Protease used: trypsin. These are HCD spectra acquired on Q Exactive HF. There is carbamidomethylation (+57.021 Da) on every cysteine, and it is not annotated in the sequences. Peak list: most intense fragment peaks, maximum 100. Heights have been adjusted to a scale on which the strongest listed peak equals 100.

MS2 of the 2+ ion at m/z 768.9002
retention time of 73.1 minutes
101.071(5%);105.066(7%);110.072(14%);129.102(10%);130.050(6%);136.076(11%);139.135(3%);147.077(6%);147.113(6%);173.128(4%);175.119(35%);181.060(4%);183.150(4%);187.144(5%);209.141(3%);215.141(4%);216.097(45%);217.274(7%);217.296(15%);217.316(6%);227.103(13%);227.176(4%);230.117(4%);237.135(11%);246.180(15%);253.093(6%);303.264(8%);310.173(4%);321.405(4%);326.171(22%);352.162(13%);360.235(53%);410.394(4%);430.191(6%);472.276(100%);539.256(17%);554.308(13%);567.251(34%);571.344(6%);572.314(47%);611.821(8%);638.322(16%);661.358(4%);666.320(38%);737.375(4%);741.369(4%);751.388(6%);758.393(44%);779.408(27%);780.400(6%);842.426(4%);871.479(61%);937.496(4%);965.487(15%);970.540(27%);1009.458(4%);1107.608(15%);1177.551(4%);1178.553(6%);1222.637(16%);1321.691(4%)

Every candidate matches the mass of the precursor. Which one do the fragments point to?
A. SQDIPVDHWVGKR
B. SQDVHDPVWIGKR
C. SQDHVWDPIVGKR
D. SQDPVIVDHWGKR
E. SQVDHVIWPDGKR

Final answer: E, SQVDHVIWPDGKR.

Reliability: 0.99
Fragment ions: 175.119 [y1], 360.235 [y3], 572.314 [y5], 758.393 [y6], 871.479 [y7], 970.540 [y8], 1107.608 [y9], 554.308 [y9 2+], 1222.637 [y10], 611.821 [y10 2+], 1321.691 [y11], 661.358 [y11 2+], 216.097 [b2], 430.191 [b4], 567.251 [b5], 666.320 [b6], 779.408 [b7], 965.487 [b8], 1177.551 [b10], 741.369 [y6-NH3], 539.256 [a5], 638.322 [a6], 209.141 [HV-CO internal], 237.135 [HV internal], 253.093 [DH internal], 352.162 [VDH internal], 101.071 [immonium Q], 110.072 [immonium H], 1178.553 [b10 isotope]